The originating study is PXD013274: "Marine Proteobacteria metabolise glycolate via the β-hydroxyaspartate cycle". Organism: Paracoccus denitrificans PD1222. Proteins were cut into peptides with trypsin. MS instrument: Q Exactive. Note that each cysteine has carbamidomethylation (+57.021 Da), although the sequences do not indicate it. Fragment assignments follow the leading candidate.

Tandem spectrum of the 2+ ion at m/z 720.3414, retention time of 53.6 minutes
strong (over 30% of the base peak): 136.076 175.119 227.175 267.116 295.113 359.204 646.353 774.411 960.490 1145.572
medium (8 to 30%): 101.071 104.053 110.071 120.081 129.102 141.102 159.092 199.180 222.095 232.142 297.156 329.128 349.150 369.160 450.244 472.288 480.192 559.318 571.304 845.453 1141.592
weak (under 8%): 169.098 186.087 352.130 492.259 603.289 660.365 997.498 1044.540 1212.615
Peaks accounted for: Imm-Q (101.071); Imm-M (104.053); Imm-Y (136.076); Imm-W (159.092); y1 (175.119); internal-GQ (186.087); a2 (267.116); b2 (295.113); internal-YGQ (349.150); b3 (352.130); y3 (359.204); y4 (472.288); b4 (480.192); y5 (559.318); y6 (646.353); y7 (774.411); y8 (960.490); y10 (1145.572)
Possible identities:
  MYGQWQSSLPSR (0.99)
Modifications: none
Share of listed intensity explained: 64%
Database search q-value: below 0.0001
From protein: DNA 3'-5' helicase (Pden_4295, A1BA15)
Residues: 652-663
Measured neutral mass: 1438.668 Da
Residues the ladder does not order: M1-Y2, P10-S11
Further peaks fit a co-eluting peptide: LLAPAQGQVTLDGR, charge 2, m/z 719.90; its peaks: b2 (227.175); y2 (232.142); y6 (660.365); y8 (845.453); y10 (1044.540); y11 (1141.592)